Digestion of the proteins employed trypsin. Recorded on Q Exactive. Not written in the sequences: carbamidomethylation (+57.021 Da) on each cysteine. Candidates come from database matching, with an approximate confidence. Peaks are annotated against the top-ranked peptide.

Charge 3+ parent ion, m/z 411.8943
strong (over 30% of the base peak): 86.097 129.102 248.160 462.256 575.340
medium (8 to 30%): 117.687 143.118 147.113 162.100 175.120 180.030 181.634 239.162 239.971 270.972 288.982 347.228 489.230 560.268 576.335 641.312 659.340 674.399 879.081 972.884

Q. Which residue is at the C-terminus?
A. K, lysine.

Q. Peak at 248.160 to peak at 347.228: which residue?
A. Gap of 99.068 observed, consistent with residue mass 99.068 for valine (V).

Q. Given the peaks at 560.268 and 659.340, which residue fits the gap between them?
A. A gap of 99.072 fits valine (V), residue mass 99.068.

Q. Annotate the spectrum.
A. imm(L/I) at 86.097, y4 at 462.256, y2 at 248.160, y5 at 575.340, y1-H2O at 129.102, b5 at 489.230, y1 at 147.113, b6 at 560.268, y3 at 347.228, b7 at 659.340

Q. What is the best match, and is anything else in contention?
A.
  DKSSAAVIDVTK [secure, 99%]

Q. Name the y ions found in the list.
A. y1, y2, y3, y4 and y5.

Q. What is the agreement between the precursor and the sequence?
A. Theory gives m/z 411.8944; the error is then -0.1 ppm.

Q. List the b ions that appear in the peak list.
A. b5, b6 and b7.

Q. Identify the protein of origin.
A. Large ribosomal subunit protein uL15/eL18 domain-containing protein (CHLRE_02g115200v5, A8I2T0), residues 93 to 104.